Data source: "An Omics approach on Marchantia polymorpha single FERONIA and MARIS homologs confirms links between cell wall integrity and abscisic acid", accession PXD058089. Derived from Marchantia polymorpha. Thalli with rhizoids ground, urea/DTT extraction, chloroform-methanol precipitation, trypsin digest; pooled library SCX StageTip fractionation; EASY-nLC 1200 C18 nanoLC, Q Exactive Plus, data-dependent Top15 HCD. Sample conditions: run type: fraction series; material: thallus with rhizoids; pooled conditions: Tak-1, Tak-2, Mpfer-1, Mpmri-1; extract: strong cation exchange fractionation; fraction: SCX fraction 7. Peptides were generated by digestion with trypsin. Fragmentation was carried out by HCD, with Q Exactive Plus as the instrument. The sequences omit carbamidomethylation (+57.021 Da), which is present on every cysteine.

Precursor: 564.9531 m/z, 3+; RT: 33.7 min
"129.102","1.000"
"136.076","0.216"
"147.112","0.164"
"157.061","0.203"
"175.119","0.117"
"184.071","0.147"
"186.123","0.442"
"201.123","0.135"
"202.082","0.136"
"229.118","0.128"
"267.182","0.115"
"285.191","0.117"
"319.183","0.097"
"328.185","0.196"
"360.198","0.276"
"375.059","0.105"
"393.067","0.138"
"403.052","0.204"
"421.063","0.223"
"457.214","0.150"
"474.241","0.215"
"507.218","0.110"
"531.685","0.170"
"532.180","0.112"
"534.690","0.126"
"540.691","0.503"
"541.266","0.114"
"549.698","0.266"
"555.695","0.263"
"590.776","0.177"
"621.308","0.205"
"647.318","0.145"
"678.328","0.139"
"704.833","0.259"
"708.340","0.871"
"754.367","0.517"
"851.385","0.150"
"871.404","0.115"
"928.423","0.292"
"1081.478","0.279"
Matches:
* GKVDLVTETDKACEK	99%
Molecular formula: C70H121N19O27S; Calculated monoisotopic mass: 1691.8400 Da; Mass error: -1.5 ppm; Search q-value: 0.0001
Fragment annotation:
m/z 129.102: y1-H2O
m/z 147.112: y1
m/z 186.123: b2
m/z 267.182: b3-H2O
m/z 285.191: b3
m/z 328.185: int(VDL)
m/z 507.218: y4
m/z 590.776: y10²⁺
m/z 647.318: y11²⁺
m/z 704.833: y12²⁺
m/z 754.367: y13²⁺
m/z 851.385: y7
m/z 1081.478: y9